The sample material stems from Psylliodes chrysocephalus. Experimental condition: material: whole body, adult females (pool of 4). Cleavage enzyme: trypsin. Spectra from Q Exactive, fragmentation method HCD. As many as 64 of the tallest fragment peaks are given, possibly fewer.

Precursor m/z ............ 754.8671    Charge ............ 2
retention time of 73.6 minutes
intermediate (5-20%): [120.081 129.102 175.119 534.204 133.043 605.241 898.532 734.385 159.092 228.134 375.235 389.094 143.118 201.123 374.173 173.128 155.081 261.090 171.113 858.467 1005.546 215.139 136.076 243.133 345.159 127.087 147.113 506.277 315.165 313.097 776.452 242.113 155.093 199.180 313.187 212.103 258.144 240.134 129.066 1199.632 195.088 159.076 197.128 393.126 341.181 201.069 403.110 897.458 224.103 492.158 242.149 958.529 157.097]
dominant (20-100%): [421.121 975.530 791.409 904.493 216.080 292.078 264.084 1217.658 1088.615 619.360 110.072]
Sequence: C[Carbamidomethyl]MELALGDIMSIR, 0.99
Modified residues: carbamidomethylation on C1
Chemical formula: C62H109N17O20S3
Calculated mass: 1507.7197 Da
Error: -0.0 ppm
Intensity explained: 68%
Backbone bonds with an ion: 10 of 12
Protein match: Sodium/potassium-transporting ATPase subunit alpha (PSYICH_LOCUS10938, A0A9P0GD64)
Taxon: Psylliodes chrysocephalus
Ions assigned: 133.043: a1, 143.118: int(LG-CO), 171.113: int(LG), 173.128: int(SI-CO), 175.119: y1, 201.123: int(SI), 215.139: int(EL-CO), 242.149: int(ALG), 243.133: int(EL), 261.090: int(ME), 264.084: a2, 292.078: b2, 374.173: int(MEL), 375.235: y3, 393.126: a3, 403.110: b3-H2O, 421.121: b3, 506.277: y4, 534.204: b4, 605.241: b5, 619.360: y5, 734.385: y6, 791.409: y7, 904.493: y8, 975.530: y9, 1088.615: y10, 1217.658: y11